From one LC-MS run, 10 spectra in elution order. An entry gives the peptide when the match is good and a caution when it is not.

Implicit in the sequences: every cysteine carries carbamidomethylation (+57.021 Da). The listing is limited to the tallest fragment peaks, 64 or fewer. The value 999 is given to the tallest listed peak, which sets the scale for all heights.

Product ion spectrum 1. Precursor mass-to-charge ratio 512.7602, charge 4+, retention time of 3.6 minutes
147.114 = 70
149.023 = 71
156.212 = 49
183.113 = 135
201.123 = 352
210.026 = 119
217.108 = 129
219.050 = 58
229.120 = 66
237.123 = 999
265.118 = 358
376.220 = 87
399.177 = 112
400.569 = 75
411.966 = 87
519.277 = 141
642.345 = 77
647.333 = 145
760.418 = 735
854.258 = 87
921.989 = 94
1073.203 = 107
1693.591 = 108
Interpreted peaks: none made
Leading candidate: none found

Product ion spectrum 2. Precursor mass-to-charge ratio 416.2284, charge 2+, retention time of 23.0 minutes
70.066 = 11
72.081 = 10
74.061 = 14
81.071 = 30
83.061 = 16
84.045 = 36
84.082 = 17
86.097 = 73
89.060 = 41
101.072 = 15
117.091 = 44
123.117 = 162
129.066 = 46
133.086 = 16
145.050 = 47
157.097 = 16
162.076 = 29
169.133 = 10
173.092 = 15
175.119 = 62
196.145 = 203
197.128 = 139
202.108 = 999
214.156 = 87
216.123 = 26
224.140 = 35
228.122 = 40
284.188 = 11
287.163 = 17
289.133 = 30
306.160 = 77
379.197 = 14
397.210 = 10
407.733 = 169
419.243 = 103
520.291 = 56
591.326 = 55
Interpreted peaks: 175.12: y1 +R, 306.16: y2 +M, 419.24: y3 +L, 289.13: y2-NH3, 86.10: imm(L/I)
Leading candidate: NALNLMR (prob. 0.50)

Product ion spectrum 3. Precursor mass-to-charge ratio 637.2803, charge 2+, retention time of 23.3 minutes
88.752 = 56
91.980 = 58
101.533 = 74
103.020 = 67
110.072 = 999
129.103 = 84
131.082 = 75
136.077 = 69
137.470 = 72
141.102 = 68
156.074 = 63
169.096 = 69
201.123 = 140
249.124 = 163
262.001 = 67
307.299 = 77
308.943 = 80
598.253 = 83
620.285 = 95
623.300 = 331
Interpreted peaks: none made
Leading candidate: no reliable match

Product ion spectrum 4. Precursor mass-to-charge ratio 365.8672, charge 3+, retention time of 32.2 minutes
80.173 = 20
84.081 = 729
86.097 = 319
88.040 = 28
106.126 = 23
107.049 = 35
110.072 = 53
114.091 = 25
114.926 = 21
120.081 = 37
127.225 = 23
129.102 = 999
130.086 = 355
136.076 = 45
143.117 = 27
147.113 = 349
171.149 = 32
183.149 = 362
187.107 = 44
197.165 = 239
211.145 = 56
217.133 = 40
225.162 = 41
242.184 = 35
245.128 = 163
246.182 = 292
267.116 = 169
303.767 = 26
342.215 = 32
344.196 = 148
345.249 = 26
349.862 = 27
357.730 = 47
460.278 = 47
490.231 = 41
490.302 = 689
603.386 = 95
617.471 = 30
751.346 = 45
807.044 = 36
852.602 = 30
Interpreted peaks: 147.11: y1 +K, 246.18: y2 +V, 345.25: y3 +V, 242.18: b2 +LK, 245.13: b4++ +CS, 751.35: b6 +DF, 129.10: y1-H2O, 130.09: y1-NH3, 225.16: b2-NH3, 84.08: imm(K-NH3), 86.10: imm(L/I), 88.04: imm(D), 120.08: imm(F)
Leading candidate: LKCSDFVVK (prob. 0.90)
Theoretical neutral mass: 1094.5794 Da
Mass error: +0.3 ppm
Bonds covered: 5 of 8

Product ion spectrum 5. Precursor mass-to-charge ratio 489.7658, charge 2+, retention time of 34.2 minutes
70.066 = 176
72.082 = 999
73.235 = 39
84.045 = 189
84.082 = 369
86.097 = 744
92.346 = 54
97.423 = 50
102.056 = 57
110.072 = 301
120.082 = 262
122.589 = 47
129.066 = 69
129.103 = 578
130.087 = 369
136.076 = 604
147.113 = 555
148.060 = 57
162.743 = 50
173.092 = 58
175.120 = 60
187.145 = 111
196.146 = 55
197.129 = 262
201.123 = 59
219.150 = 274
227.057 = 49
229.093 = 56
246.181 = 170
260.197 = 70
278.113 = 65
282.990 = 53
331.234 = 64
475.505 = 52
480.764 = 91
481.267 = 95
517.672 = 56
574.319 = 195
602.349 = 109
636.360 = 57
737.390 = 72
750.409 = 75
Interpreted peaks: 147.11: y1 +K, 260.20: y2 +L, 331.23: y3 +A, 574.32: y5 +NE, 737.39: y6 +Y, 129.10: y1-H2O, 130.09: y1-NH3, 480.76: p-H2O++, 84.05: imm(E-H2O), 84.08: imm(K-NH3), 86.10: imm(L/I), 102.06: imm(E), 136.08: imm(Y), 481.27: p-H2O++ M+1
Leading candidate: QLYNEALK (prob. 0.90)
Theoretical neutral mass: 977.5182 Da
Mass error: -1.2 ppm
Bonds covered: 5 of 7

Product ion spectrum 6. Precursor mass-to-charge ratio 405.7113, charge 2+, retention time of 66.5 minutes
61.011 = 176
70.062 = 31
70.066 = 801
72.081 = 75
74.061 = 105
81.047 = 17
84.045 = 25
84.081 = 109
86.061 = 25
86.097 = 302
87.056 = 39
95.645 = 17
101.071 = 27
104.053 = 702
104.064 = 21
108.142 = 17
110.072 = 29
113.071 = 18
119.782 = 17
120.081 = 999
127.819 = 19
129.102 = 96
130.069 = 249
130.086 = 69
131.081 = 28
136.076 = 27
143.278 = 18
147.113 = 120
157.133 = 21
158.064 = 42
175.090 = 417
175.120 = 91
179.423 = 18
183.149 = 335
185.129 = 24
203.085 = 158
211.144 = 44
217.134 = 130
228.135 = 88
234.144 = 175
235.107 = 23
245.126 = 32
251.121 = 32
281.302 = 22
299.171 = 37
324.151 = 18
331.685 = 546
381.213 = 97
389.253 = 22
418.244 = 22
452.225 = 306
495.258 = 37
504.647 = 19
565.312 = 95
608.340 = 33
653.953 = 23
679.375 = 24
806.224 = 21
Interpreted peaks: 147.11: y1 +K, 234.14: y2 +S, 381.21: y3 +F, 495.26: y4 +N, 608.34: y5 +L, 679.38: y6 +A, 203.09: b2 +MA, 129.10: y1-H2O, 130.09: y1-NH3, 175.09: a2, 157.13: internal AL-CO, 185.13: internal AL, 228.14: internal LN, 235.11: internal FS, 299.17: internal ALN, 84.08: imm(K-NH3), 86.10: imm(L/I), 87.06: imm(N), 104.05: imm(M), 120.08: imm(F)
Leading candidate: MALNFSK (prob. 0.95)
Theoretical neutral mass: 809.4106 Da
Mass error: -3.1 ppm
Bonds covered: 6 of 6

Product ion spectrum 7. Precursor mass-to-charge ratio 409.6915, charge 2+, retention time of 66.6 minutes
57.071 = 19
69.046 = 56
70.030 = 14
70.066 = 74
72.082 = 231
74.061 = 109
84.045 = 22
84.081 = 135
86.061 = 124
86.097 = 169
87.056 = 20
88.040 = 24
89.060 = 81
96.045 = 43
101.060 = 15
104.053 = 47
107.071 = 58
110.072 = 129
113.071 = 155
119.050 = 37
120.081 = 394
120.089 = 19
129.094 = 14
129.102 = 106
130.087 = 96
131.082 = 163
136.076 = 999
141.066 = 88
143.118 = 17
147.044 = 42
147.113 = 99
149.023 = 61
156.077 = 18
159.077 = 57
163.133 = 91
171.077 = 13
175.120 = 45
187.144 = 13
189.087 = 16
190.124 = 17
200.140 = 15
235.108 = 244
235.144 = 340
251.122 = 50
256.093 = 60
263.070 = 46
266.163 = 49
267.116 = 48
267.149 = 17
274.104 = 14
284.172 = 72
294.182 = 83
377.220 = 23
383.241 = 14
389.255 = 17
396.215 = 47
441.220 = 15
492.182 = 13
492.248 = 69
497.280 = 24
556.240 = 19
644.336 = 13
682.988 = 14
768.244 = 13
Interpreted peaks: none made
Leading candidate: no reliable match

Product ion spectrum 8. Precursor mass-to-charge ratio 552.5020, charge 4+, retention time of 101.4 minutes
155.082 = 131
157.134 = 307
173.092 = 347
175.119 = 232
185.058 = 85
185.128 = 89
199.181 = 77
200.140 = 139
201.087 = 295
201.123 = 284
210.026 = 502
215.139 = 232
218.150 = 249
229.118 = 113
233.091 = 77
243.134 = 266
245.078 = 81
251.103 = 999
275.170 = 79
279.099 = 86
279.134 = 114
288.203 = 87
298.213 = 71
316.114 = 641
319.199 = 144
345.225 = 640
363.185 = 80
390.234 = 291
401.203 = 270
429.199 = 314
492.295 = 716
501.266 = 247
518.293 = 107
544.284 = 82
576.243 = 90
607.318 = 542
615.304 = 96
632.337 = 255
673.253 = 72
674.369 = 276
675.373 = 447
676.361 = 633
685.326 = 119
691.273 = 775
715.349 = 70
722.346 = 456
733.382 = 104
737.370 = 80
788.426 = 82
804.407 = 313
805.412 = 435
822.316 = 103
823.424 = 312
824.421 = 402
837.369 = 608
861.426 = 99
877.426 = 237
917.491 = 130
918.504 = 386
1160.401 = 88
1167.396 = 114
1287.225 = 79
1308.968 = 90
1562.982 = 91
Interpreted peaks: none made
Leading candidate: unassigned

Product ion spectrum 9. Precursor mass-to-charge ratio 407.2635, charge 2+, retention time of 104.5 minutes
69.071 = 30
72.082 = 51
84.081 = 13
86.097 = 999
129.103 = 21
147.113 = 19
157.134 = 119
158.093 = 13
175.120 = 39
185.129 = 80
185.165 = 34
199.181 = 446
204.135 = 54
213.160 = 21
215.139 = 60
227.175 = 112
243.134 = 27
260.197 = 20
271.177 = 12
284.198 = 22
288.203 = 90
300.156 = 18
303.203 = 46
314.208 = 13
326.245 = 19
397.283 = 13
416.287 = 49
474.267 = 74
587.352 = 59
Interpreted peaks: 175.12: y1 +R, 288.20: y2 +L, 474.27: y4 +GE, 587.35: y5 +L, 227.18: b2 +II, 397.28: b4 +LG, 158.09: y1-NH3, 271.18: y2-NH3, 199.18: a2, 215.14: internal EL-CO, 243.13: internal EL, 284.20: internal ILG, 300.16: internal LGE, 86.10: imm(L/I)
Leading candidate: IILGELR (prob. 0.60) or LLIGEIR (prob. 0.15)

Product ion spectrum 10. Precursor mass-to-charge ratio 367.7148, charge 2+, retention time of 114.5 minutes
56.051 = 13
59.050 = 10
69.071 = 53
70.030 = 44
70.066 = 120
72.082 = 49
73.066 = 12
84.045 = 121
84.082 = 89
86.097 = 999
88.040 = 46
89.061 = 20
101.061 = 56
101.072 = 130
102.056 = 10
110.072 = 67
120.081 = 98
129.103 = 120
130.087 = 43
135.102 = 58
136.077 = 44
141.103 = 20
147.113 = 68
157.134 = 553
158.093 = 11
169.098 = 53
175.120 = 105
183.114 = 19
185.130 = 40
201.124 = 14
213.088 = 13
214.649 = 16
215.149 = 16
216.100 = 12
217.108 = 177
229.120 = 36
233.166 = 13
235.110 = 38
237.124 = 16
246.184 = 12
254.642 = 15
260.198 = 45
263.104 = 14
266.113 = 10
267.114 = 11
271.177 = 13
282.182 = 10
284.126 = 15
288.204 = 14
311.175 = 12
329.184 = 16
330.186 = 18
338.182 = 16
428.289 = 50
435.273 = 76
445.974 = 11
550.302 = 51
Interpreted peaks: none made
Leading candidate: none found

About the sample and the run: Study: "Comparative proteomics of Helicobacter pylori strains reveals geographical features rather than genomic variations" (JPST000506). Enzyme used for proteolysis: trypsin.